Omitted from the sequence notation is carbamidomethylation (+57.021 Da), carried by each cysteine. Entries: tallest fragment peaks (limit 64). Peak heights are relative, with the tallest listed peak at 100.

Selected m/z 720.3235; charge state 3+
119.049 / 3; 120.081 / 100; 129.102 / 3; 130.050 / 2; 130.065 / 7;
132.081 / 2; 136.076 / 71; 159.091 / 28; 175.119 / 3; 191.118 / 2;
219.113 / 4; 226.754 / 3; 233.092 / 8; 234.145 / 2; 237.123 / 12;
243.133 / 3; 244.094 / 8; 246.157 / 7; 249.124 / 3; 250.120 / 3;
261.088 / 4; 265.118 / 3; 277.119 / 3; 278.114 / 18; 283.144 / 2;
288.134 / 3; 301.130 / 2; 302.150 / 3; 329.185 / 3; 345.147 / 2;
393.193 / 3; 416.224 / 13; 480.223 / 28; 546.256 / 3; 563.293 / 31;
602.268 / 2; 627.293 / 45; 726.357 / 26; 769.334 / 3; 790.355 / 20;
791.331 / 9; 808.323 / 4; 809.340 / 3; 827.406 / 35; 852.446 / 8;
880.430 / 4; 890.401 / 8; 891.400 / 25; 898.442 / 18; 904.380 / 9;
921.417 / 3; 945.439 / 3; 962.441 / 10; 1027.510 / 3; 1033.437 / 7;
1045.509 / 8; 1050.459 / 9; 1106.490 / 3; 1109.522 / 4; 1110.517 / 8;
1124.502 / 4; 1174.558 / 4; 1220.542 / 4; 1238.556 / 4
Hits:
1. YNWTGGEIEFATYFSM[+15.9949]AR - very strong
Modifications: oxidation on M16
Molecular formula: C99H135N23O30S
Share of listed intensity explained: 86%
From protein: 5-methyltetrahydropteroyltriglutamate--homocysteine S-methyltransferase (ER69, A0A3Q7ILD3)
Organism: Solanum lycopersicum
Precursor neutral mass: 2157.949 Da
What each peak is: F immonium at 120.081, Y immonium at 136.076, y5 at 627.293, y7-64 at 827.406, y5-64 at 563.293, y4 at 480.223, W immonium at 159.091, y6-64 at 726.357, y7 at 891.400, y6 at 790.355, y8-64 at 898.442, b2 at 278.114, y4-64 at 416.224, internal TY-28 at 237.123, y8 at 962.441, b8-17 at 904.380, b9 at 1050.459, internal GGE at 244.094, y9-64 at 1045.509, b9-17 at 1033.437, y2 at 246.157, y9 at 1109.522, y10-64 at 1174.558, b7 at 808.323, internal FA at 219.113, y10 at 1238.556, b2-17 at 261.088, y10-18 at 1220.542, internal WT at 288.134, y3 at 393.193, y1 at 175.119, internal TY at 265.118, internal EF-28 at 249.124, y9-18(2+) at 546.256, internal EI at 243.133, a2 at 250.120, b8 at 921.417, internal EF at 277.119, internal FA-28 at 191.118, internal NW at 301.130

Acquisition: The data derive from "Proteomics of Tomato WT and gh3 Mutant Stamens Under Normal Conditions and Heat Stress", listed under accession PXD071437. The sample analysed here came from Solanum lycopersicum. Sample details: strain: Micro-Tom; material: stamens from 10 mm floral buds. Proteolysis: trypsin. For these measurements the instrument was Q Exactive.